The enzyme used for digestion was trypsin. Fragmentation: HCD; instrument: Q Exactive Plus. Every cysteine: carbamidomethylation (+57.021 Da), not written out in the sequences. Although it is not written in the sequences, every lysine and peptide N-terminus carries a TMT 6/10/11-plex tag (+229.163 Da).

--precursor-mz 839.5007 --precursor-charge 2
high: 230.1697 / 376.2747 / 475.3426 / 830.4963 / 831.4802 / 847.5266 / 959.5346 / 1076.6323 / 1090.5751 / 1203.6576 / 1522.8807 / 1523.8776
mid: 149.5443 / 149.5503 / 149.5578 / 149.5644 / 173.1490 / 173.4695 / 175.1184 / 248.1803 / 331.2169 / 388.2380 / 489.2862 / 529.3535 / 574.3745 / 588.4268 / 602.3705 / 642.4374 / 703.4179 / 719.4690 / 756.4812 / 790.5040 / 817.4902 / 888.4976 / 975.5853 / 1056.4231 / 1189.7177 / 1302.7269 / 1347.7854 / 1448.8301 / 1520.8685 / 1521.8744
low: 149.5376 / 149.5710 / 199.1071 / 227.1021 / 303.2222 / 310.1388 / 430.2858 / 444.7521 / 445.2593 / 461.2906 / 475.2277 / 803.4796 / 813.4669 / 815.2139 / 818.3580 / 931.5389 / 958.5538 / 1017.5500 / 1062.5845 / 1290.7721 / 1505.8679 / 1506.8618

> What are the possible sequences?
TGTLTQGAMIVK - 0.99

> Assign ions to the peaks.
376.27 y1, 230.17 whole tag, 847.53 y6, 1090.58 b9, 830.50 parent-H2O²⁺, 959.53 b8, 1203.66 b10, 475.34 y2, 831.48 b6, 1076.63 y8, 1302.73 b11, 602.37 b4, 489.29 b3, 703.42 b5, 588.43 y3, 719.47 y4, 331.22 b1, 975.59 y7, 1347.79 y11, 1189.72 y9, 888.50 b7, 574.37 a4, 790.50 y5, 388.24 b2, 958.55 y7-NH3, 303.22 a1, 803.48 a6, 461.29 a3, 1062.58 a9, 931.54 a8, 1290.77 y10, 813.47 b6-H2O